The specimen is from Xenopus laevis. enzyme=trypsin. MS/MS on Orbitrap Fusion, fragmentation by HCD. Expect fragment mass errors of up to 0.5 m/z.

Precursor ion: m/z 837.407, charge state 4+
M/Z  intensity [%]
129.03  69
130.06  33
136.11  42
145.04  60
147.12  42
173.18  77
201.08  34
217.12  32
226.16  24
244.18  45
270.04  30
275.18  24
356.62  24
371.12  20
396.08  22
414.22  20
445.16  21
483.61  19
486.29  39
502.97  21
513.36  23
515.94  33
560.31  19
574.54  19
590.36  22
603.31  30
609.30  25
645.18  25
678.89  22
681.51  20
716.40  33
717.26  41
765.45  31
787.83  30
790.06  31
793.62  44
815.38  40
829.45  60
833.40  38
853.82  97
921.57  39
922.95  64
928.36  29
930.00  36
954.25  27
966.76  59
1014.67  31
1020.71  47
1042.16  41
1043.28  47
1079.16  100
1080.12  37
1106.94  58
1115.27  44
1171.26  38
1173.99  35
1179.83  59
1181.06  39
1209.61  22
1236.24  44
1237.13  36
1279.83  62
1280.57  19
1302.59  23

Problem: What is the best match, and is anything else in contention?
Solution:
1. ATDGSEDLSLEQQQHYWYTQHLLSLQQK (0.99)

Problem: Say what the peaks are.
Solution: 136.11: imm Y, 145.04: a2, 147.12: y1, 173.18: b2, 270.04: b3-H2O, 275.18: y2, 414.22: b5-H2O, 603.31: y5, 716.40: y6, 829.45: y7, 853.82: y20+++, 922.95: y14++, 966.76: y8, 1020.71: y25+++, 1115.27: y17++, 1179.83: y18++, 1236.24: y19++, 1279.83: y20++